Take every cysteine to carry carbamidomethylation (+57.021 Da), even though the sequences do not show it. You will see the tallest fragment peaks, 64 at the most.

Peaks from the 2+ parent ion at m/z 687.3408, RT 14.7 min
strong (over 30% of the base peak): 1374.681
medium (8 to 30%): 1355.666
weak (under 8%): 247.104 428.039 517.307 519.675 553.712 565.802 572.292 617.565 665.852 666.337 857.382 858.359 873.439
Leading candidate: ETNRPGSDGTALR, probability 0.90
Modified residues: none; Theoretical neutral mass: 1372.6695 Da; Precursor error: -1.8 ppm; Share of listed intensity explained: 8%; Cleavages seen: 3 of 12; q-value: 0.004; From protein: DUF465 domain-containing protein (CCNA_03400, A0A0H3CD62); Peptide ends: one end was not made by the enzyme; Residues whose order the peaks leave open: E1-T2, N3-R4, P5-D8, G9-R13
Identified fragments: y5 = 517.307; y11(2+) = 572.292; b8 = 857.382; y9 = 873.439

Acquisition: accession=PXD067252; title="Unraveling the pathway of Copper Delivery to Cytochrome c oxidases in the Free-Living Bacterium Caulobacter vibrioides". Taxon: Caulobacter vibrioides NA1000. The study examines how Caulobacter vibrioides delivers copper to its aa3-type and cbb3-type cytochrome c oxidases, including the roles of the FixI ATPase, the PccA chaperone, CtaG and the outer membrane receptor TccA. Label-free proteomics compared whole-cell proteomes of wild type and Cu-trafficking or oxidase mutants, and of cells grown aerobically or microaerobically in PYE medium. Digestion of the proteins employed trypsin. What were the spectra measured on? timsTOF Pro.